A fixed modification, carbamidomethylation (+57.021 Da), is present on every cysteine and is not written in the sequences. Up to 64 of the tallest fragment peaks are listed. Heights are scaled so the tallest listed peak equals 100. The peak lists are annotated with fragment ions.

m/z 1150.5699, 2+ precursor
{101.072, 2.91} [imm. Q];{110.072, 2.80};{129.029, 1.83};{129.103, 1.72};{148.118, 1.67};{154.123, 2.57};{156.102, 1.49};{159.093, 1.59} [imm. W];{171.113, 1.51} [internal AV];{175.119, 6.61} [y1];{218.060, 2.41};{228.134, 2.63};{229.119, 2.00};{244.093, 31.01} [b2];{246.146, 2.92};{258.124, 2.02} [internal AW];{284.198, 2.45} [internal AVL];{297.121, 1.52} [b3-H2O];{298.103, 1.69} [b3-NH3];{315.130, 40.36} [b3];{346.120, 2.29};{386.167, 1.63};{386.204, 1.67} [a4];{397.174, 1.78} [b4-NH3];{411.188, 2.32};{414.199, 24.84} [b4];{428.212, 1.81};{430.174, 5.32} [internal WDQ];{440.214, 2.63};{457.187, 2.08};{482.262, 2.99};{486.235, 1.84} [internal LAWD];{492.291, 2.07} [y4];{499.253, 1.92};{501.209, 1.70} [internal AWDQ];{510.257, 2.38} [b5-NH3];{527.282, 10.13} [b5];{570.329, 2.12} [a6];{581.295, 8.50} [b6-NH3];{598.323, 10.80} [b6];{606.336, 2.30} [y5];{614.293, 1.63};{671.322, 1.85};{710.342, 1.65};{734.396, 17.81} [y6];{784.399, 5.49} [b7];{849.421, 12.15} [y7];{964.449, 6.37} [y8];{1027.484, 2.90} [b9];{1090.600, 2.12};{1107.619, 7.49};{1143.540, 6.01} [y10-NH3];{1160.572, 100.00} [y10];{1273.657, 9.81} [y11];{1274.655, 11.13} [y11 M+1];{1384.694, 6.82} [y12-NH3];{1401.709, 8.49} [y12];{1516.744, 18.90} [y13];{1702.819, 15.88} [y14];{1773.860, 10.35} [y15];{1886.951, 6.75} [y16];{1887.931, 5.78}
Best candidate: NEAVLAWDQIPVDDQNGFIR (prob. 0.99)
Mods: none
Chemical formula: C102H154N28O33
Precursor mass error: +0.8 ppm
Cleavages seen: 15 of 19
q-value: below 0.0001
Protein's organism: Mus musculus
Neutral mass: 2299.125 Da

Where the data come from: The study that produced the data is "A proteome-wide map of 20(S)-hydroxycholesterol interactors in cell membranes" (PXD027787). In terms of species, the sample is from Mus musculus. Sample conditions: strain: NIH3T3; material: cell lysate; extract: biotinylated 20(S)-hydroxycholesterol probe pulldown. The digesting enzyme was trypsin. Precursors were fragmented using HCD.